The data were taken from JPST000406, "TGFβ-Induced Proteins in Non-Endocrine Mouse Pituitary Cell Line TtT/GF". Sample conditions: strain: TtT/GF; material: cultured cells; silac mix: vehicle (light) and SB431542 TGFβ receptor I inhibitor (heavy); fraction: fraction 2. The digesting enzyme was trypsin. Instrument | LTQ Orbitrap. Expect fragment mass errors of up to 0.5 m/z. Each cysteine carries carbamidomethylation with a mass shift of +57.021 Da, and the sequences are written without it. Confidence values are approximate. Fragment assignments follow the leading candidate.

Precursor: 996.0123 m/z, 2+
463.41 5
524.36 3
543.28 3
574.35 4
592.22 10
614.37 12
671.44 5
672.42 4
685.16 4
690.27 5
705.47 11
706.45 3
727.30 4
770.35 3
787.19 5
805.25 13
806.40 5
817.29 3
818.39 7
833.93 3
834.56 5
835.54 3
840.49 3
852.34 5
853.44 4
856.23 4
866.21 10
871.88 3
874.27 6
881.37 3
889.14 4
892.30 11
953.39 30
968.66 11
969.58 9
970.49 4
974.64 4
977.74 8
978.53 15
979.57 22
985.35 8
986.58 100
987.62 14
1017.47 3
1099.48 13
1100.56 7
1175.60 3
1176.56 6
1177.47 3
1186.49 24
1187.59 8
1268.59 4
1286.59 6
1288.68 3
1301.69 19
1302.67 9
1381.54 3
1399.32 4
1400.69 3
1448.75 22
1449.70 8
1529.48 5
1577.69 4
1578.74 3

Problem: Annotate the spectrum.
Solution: 592.22 y(4); 705.47 y(5); 818.39 y(6); 986.58 y(8); 1099.48 y(9); 1186.49 y(10); 1301.69 y(11); 1448.75 y(12); 1577.69 y(13); 543.28 b(5); 690.27 b(6); 805.25 b(7); 892.30 b(8); 1286.59 b(12); 787.19 b(7)-H2O; 874.27 b(8)-H2O; 1268.59 b(12)-H2O; 1381.54 b(13)-H2O; 706.45 y(5) 13C; 806.40 b(7) 13C; 987.62 y(8) 13C; 1100.56 y(9) 13C; 1187.59 y(10) 13C; 1302.67 y(11) 13C; 1449.70 y(12) 13C; 1578.74 y(13) 13C

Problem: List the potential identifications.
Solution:
1. IGDQEFDSLPALLEFYK[Label:13C(6)]	99%